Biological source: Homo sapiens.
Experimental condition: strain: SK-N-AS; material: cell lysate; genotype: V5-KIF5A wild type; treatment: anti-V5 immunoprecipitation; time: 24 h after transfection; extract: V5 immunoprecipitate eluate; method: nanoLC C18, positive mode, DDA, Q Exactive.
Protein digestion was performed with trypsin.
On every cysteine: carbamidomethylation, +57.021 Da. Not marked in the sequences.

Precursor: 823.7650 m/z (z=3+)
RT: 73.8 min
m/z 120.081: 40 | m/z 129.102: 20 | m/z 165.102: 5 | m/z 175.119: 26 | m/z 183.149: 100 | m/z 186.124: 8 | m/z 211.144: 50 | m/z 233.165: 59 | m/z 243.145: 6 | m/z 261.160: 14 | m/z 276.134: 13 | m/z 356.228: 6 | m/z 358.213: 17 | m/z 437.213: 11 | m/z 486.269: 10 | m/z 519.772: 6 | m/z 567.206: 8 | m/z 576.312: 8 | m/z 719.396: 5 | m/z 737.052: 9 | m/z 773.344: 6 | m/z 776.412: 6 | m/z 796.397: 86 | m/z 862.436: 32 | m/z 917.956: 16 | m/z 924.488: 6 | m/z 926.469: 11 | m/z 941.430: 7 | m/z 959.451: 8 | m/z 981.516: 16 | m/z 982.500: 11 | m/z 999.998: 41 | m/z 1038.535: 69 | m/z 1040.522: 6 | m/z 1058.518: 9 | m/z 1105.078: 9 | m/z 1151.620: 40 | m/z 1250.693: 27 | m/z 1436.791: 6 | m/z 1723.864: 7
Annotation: 175.119 (y1), 437.213 (y3), 796.397 (y6), 924.488 (y7), 981.516 (y8), 1038.535 (y9), 519.772 (y9++), 1151.620 (y10), 576.312 (y10++), 1250.693 (y11), 1436.791 (y13), 776.412 (y14++), 1723.864 (y16), 862.436 (y16++), 926.469 (y17++), 999.998 (y18++), 1105.078 (y20++), 737.052 (y20+++), 261.160 (b2), 358.213 (b3), 917.956 (y17-NH3++), 233.165 (a2), 183.149 (int. IP-CO), 186.124 (int. GK), 211.144 (int. IP), 243.145 (int. GGK), 276.134 (int. FQ), 356.228 (int. IGGK), 486.269 (int. PIFQ), 120.081 (imm. F)
Proposed peptide: FIPIFQGDDSVVIGGKPYVFDR
Confidence: 99%
Close rivals: none found
Modified residues: none
Molecular formula: C117H173N27O32
Monoisotopic mass: 2468.2740 Da
Mass error: -0.3 ppm
Share of listed intensity explained: 90%
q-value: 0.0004
Organism: Homo sapiens
Observed mass: 2468.273 Da
Residues the ladder does not order: F1-I2, G7-D8, S10-V11, P17-V19, F20-D21